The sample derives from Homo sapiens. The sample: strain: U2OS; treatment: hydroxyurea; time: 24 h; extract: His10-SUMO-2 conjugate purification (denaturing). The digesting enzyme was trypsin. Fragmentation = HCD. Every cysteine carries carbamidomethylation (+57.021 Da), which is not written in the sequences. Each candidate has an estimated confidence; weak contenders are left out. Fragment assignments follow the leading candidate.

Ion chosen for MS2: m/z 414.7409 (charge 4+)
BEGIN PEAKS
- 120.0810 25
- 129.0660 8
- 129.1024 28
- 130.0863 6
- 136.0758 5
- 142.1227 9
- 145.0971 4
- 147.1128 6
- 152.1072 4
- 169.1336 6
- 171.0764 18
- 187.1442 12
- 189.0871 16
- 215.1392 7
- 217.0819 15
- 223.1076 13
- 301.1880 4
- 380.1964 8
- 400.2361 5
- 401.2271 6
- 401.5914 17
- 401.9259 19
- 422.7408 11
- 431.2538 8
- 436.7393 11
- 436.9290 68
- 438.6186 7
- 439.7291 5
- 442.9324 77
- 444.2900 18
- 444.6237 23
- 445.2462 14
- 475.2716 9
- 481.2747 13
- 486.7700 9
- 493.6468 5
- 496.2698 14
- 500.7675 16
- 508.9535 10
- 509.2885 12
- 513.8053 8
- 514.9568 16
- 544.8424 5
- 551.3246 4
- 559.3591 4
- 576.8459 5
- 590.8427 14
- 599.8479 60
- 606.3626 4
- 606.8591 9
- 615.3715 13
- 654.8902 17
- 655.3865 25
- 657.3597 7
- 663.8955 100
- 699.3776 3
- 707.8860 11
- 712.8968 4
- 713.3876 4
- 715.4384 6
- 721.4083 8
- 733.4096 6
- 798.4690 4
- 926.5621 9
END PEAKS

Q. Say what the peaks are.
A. y(1) = 147.1128; y(3) = 301.1880; y(8) = 926.5621; y(10)++ = 615.3715; y(11)++ = 663.8955; y(11)+++ = 442.9324; y(12)++ = 721.4083; y(12)+++ = 481.2747; y(13)+++ = 514.9568; b(2) = 215.1392; y(1)-H2O = 129.1024; y(1)-NH3 = 130.0863; y(10)-NH3++ = 606.8591; y(11)-NH3++ = 655.3865; y(12)-NH3++ = 712.8968; a(2) = 187.1442; int. PFR = 401.2271; Imm-F = 120.0810

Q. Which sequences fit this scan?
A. LTDPFRPMLRKPGK (prob. 0.99)

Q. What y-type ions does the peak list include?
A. y1, y3, y8, y10, y11, y12 and y13.

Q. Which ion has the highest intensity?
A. For m/z 663.8955, the assignment is y(11)++: the last 11 residues (PFRPMLRKPGK), charge 2+.